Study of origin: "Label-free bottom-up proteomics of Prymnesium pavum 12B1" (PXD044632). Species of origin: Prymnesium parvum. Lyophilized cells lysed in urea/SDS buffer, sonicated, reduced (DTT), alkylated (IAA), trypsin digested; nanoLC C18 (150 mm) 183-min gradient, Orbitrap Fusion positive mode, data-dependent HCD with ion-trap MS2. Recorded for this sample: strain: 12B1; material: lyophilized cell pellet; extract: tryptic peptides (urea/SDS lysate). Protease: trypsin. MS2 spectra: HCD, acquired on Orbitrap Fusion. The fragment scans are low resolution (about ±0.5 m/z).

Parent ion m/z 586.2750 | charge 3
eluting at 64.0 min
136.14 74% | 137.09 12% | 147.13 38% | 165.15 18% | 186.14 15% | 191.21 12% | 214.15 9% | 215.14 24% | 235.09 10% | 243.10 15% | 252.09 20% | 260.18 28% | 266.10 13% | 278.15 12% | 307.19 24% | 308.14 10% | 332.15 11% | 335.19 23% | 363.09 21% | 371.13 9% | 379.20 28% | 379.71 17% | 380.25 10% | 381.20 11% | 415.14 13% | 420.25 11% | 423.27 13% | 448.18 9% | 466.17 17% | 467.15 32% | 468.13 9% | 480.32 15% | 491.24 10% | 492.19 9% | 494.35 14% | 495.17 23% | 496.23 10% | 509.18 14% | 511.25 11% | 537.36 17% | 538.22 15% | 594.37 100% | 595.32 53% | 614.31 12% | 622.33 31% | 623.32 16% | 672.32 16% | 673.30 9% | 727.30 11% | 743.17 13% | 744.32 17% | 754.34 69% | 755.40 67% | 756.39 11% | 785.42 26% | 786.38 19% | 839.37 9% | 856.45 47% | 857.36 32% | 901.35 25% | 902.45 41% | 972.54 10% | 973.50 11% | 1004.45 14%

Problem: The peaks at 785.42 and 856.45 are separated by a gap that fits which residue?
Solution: Taking the difference yields 71.03, in agreement with alanine (A), residue mass 71.04.

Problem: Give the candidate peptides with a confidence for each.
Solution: IENHQYAFC[Carbamidomethyl]GGGYIK (90%)

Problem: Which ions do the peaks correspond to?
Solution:
136.14 imm Y
147.13 y1
215.14 a2
260.18 y2
423.27 y3
480.32 y4
494.35 b4
537.36 y5
594.37 y6
622.33 b5
623.32 b5 isotope
754.34 y7
785.42 b6
856.45 b7
857.36 b7 isotope
972.54 y9

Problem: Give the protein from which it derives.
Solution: Calreticulin (AB1Y20_008697, A0AB34IS83), residues 96 to 110.

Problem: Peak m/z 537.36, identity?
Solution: Ion y5 is the peak at m/z 537.36: the last 5 residues (GGYIK), charge 1+.

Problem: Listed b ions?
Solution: b4, b5, b6 and b7.